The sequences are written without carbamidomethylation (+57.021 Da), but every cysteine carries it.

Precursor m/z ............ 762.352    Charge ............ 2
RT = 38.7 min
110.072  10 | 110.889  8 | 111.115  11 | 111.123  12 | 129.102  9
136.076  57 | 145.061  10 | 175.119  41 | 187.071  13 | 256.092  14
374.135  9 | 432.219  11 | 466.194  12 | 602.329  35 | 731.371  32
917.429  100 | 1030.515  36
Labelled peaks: 175.119 -> y1 +R | 432.219 -> y4 +AGE | 602.329 -> y6 +GI | 731.371 -> y7 +E | 917.429 -> y9 +GE | 1030.515 -> y10 +L | 145.061 -> b2 +GS | 256.092 -> b3-H2O | 187.071 -> int(EG) | 136.076 -> imm(Y)
Proposed sequence: GSEGYLGEEGIAGER (0.99)
Mods: none; Calculated monoisotopic mass: 1522.6900 Da; Explained intensity: 83%; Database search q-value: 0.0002; Protein: Collagen alpha-6(VI) chain (COL6A6, A6NMZ7); Residues whose order the peaks leave open: G1-S2, E3-Y5, G7-E8, G10-I11, A12-E14

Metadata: Organism(s): Homo sapiens. Sample details: material: skin, forearm (sun-exposed); extract: cellular fraction (NaCl/CHAPS). Proteins were subjected to digestion with trypsin. Instrument: LTQ Orbitrap Velos.